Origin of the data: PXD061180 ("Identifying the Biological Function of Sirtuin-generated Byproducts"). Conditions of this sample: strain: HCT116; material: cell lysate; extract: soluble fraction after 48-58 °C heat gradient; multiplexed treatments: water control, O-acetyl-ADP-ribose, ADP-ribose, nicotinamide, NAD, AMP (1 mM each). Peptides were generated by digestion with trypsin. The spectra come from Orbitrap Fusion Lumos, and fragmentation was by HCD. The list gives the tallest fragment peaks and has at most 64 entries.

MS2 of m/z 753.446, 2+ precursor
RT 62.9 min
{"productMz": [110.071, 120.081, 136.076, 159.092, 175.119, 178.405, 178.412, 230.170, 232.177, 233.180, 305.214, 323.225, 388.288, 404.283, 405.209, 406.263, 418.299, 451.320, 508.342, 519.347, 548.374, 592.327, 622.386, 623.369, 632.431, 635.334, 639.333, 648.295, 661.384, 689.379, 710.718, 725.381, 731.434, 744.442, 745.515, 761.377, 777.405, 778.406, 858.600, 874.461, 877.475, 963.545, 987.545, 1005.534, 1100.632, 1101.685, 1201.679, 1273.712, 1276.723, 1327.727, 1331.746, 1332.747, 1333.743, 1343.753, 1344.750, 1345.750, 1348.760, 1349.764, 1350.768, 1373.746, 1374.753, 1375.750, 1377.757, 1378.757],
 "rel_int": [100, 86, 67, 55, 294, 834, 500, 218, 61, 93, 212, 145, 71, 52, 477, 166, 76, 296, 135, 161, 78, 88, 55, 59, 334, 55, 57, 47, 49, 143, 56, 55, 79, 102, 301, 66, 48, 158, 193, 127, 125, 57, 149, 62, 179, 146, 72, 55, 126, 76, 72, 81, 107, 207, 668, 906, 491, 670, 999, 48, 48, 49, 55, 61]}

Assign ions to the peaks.
- y1 +R, 175.119
- y3 +TE, 405.209
- y5 +QD, 648.295
- y6 +L, 761.377
- y7 +L, 874.461
- y8 +L, 987.545
- y9 +L, 1100.632
- b1 +[+304.2071]-T, 406.263
- b2 +L, 519.347
- b3 +L, 632.431
- b4 +L, 745.515
- b5 +L, 858.600
- b7 +QD, 1101.685
- p-H2O 2+, 744.442
- cleaved tag, 305.214

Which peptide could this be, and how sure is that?
[+304.2071]-TLLLLQDTER
Confidence: confident, 99%
Competing matches: none

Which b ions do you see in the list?
b1, b2, b3, b4, b5 and b7.

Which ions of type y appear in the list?
y1, y3, y5, y6, y7, y8 and y9.

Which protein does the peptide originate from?
Glutamate-rich protein 1 (ERICH1, Q86X53), residues 394 to 403.

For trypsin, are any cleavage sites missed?
None present.